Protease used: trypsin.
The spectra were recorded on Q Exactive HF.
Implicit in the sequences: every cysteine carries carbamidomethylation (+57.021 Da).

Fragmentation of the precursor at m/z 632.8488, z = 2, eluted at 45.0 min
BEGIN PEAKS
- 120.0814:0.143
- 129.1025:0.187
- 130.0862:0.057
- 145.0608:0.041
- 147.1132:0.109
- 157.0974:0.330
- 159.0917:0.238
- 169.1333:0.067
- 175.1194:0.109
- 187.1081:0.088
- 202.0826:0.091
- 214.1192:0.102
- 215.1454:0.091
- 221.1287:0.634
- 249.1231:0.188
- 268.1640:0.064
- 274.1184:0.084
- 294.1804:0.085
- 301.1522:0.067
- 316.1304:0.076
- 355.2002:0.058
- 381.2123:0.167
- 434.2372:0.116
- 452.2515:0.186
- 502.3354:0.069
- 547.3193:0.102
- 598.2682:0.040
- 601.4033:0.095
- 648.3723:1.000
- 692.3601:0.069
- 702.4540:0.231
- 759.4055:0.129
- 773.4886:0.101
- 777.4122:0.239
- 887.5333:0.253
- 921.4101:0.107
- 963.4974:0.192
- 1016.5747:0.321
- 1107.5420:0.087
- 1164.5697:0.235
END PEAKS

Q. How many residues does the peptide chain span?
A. The peptide has 11 residues.

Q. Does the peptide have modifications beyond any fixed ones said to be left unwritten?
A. No modification to report.

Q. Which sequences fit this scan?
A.
- TFENATVTLIR (high)

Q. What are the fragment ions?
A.
ion	m/z
F immonium	120.0814
y1+	175.1194
a2+	221.1287
b2+	249.1231
y4+	502.3354
y5+	601.4033
y6+	702.4540
y7+	773.4886
y8+	887.5333
y9+	1016.5747

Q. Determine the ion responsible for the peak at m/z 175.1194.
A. m/z 175.1194 = y1+; the last residue (R), charge 1+.

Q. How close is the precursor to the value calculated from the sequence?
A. From the calculated m/z, 632.8484, an error of +0.6 ppm follows.

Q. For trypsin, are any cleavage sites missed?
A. No, none.